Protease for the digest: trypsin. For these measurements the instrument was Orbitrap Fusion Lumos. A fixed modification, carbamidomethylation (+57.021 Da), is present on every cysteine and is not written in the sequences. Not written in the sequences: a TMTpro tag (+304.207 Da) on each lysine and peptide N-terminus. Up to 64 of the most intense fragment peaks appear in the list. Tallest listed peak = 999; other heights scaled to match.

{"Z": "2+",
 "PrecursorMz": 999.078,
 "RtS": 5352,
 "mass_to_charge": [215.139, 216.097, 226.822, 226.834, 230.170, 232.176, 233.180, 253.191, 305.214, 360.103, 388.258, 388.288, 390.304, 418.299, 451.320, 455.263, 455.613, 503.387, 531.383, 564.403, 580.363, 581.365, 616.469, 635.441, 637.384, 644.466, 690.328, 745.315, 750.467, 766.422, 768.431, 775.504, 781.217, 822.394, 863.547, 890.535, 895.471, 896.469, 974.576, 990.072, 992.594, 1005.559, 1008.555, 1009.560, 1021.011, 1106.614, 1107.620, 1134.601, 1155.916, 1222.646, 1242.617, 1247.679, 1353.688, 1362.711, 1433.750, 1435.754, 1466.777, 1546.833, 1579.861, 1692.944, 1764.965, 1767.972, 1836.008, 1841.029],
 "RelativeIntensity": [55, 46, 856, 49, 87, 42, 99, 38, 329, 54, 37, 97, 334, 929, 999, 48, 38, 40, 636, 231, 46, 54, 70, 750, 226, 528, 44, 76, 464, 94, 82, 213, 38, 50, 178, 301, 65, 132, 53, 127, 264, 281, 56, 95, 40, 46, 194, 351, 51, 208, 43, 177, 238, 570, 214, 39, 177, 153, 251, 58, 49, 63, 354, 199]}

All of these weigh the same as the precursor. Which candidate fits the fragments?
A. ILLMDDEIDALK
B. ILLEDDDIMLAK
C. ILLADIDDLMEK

A

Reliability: very strong
Explained peaks:
305.214  tag ion
360.103  internal DDE
390.304  a1
418.299  b1
451.320  y1
503.387  a2
531.383  b2
564.403  y2
616.469  a3
635.441  y3
644.466  b3
750.467  y4
775.504  b4
863.547  y5
890.535  b5
974.576  y6-H2O
990.072  precursor-H2O 2+
992.594  y6
1005.559  b6
1106.614  a7
1107.620  y7
1134.601  b7
1222.646  y8
1247.679  b8
1353.688  y9
1362.711  b9
1433.750  b10
1466.777  y10
1546.833  b11
1579.861  y11